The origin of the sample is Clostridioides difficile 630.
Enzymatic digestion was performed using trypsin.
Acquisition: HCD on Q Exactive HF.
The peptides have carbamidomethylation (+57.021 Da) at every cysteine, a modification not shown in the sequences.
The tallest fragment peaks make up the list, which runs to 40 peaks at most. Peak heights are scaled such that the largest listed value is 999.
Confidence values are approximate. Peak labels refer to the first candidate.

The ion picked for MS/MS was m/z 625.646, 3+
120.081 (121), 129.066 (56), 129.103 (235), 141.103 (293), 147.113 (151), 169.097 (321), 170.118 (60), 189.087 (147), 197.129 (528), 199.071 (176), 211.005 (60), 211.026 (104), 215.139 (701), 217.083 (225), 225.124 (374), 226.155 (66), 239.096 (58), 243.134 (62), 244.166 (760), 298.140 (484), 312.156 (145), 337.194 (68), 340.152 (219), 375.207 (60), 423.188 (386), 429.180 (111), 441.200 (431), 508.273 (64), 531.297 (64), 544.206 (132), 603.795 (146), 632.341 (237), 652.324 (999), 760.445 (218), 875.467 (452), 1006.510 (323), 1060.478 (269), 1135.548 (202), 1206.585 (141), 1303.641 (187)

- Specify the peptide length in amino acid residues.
  Residues: 17.

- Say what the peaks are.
  147.113 y1 +K
244.166 y2 +P
375.207 y3 +M
531.297 y5 +GV
632.341 y6 +T
760.445 y7 +K
875.467 y8 +D
1006.510 y9 +M
1135.548 y10 +E
1206.585 y11 +A
603.795 y11 2+
1303.641 y12 +P
652.324 y12 2+
243.134 b2 +EL
129.103 y1-H2O
226.155 y2-H2O
225.124 b2-H2O
340.152 b3-H2O
441.200 b4-H2O
215.139 a2
141.103 PA-CO internal
169.097 PA internal
189.087 DT-CO internal
199.071 DT-H2O internal
217.083 DT internal
298.140 PAE internal
429.180 PAEM internal
544.206 PAEMD internal

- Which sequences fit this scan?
  #1 ELDTLPAEMDKTGVMPK: 0.99

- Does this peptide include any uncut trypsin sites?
  1, located after K11.

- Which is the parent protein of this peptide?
  Acyl-CoA dehydrogenase, short-chain specific (acdB, Q188I5), residues 21 to 37.

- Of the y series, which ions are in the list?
  y1, y2, y3, y5, y6, y7, y8, y9, y10, y11 and y12.